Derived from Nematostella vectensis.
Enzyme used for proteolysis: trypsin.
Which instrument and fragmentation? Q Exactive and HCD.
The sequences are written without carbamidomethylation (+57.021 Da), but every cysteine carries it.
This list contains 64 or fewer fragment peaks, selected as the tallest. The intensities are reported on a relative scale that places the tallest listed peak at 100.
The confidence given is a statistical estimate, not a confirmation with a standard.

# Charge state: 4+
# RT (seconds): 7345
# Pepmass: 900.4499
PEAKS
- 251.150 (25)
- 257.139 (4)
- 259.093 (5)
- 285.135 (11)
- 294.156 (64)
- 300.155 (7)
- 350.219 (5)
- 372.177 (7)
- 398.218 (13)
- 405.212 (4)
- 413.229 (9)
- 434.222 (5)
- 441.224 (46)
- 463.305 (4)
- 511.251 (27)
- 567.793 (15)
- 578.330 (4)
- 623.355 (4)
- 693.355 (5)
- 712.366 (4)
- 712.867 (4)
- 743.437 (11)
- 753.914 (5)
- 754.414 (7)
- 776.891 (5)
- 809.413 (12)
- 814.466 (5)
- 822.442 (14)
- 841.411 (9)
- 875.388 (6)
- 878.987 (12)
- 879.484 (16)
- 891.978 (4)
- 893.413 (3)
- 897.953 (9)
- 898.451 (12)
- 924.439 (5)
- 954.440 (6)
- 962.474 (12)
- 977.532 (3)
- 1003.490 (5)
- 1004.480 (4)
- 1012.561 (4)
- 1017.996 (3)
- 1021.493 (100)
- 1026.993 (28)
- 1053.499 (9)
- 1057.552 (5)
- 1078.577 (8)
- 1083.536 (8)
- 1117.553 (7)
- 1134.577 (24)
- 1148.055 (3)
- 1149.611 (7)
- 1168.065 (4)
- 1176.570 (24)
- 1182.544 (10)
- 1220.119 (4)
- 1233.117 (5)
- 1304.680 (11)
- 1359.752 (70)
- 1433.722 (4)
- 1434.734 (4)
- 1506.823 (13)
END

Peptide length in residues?
The peptide has 31 residues.

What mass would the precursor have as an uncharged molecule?
That works out to 3597.770 Da: (m/z − 1.00728) × 4.

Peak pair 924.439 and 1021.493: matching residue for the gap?
The separation is 97.054, consistent with proline (P) at residue mass 97.053.

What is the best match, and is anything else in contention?
- HIVLDDCTVEKIEELEELEGILPDGENSFKK, high, 99%

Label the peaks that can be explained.
251.150  b2
259.093  int. EE
300.155  int. LEG
350.219  b3
372.177  int. IEE
405.212  y7 2+
463.305  b4
511.251  y9 2+
567.793  y10 2+
578.330  b5
623.355  y5
693.355  b6
712.366  b12 2+
712.867  b12 2+ iso1
776.891  b13 2+
809.413  y7
841.411  b14 2+
897.953  b15 2+
898.451  b15 2+ iso1
924.439  y8
954.440  b8
962.474  b16 2+
1003.490  y9-H2O
1004.480  y9-NH3
1017.996  b17-H2O 2+
1021.493  y9
1026.993  b17 2+
1053.499  b9
1083.536  b18 2+
1117.553  y10-NH3
1134.577  y10
1148.055  b19 2+
1168.065  b20-NH3 2+
1176.570  b20 2+
1182.544  b10
1233.117  b21 2+
1304.680  y12
1433.722  y13
1434.734  y13 iso1

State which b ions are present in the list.
b2, b3, b4, b5, b6, b8, b9, b10, b12, b13, b14, b15, b16, b17, b18, b19, b20 and b21.

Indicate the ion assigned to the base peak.
The peak at m/z 1021.493 is y9: the last 9 residues (PDGENSFKK), charge 1+.

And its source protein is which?
Gelsolin-like domain-containing protein (NEMVEDRAFT_v1g243391, A7S7K4), residues 235 to 265.

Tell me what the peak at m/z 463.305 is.
The ion b4 accounts for m/z 463.305: the first 4 residues (HIVL), charge 1+.